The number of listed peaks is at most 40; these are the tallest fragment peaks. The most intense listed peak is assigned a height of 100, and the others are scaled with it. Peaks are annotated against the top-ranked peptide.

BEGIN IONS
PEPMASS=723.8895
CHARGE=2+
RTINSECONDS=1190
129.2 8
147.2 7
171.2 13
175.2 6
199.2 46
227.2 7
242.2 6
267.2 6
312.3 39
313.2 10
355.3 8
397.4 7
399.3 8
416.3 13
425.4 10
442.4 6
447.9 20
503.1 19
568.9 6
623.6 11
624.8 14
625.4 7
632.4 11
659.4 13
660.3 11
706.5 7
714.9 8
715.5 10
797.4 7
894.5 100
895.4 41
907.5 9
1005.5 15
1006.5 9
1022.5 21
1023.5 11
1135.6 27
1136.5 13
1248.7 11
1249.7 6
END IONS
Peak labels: y1 at 175.2 | y4 at 416.3 | y6 at 660.3 | y7 at 797.4 | y8 at 894.5 | y8^2 at 447.9 | y9 at 1022.5 | y10 at 1135.6 | y11 at 1248.7 | y11^2 at 624.8 | b2 at 199.2 | b3 at 312.3 | b4 at 425.4 | y9-NH3 at 1005.5 | b6-H2O at 632.4 | a2 at 171.2 | a4 at 397.4 | y4-NH3 or y7^2 at 399.3 | precursor-H2O^2 at 714.9 | y8 M+1 at 895.4 | y9-NH3 M+1 at 1006.5 | y9 M+1 at 1023.5 | y10 M+1 at 1136.5 | y11 M+1 at 1249.7
ID: VVIIQPHEDGSPR (near certain)
Modified residues: none
Theoretical neutral mass: 1445.7627 Da
Error: +1.2 ppm
Share of listed intensity explained: 77%
Cleavages seen: 8 of 12
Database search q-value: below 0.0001
Protein match: Signal-induced proliferation-associated 1-like protein 2 (Sipa1l2, Q80TE4)
Protein positions: 1020-1032
Protein's organism: Mus musculus
Neutral mass: 1445.764 Da
Stretches of unproven order: E8-D9, G10-P12

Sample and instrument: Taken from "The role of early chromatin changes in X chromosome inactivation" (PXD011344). Organism of origin: Mus musculus. Experimental condition: strain: TX1072 female embryonic stem cell line or derived clone; material: embryonic stem cell nuclear extract; extract: anti-FLAG immunoprecipitation, on-bead digest. The digest was prepared with trypsin. The instrument in this experiment was Orbitrap Fusion; ions were fragmented by HCD. The fragment scans are low resolution (about ±0.5 m/z).